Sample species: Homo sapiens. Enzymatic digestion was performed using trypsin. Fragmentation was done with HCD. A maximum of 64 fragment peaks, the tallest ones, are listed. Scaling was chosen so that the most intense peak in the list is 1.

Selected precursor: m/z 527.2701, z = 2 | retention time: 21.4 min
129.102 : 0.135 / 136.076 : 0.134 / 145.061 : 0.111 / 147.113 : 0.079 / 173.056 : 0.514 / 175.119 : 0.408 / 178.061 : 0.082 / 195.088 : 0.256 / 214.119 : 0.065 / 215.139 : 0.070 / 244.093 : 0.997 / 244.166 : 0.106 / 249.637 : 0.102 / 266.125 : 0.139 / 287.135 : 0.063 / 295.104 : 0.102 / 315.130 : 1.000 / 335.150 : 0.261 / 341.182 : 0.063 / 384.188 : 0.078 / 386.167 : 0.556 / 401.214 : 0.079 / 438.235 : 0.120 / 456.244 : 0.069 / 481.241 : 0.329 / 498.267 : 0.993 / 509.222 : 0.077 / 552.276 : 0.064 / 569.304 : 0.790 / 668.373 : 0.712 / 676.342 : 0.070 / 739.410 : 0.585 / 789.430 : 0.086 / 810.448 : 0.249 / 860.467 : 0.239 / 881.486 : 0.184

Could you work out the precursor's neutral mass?
It comes to 1052.526 Da, via (m/z − 1.00728) × 2.

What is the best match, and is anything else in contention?
1) (carb)-EAAAVAPPER - 99%

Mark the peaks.
a1 = 145.06, b1 = 173.06, y1 = 175.12, int(AAA) = 214.12, b2 = 244.09, a3 = 287.14, b3 = 315.13, y3-NH3 = 384.19, b4 = 386.17, y3 = 401.21, y4-NH3 = 481.24, y4 = 498.27, y5-NH3 = 552.28, y5 = 569.30, y6 = 668.37, y7 = 739.41, y8 = 810.45, y9 = 881.49

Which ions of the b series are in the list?
b1, b2, b3 and b4.

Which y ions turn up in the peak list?
y1, y3, y4, y5, y6, y7, y8 and y9.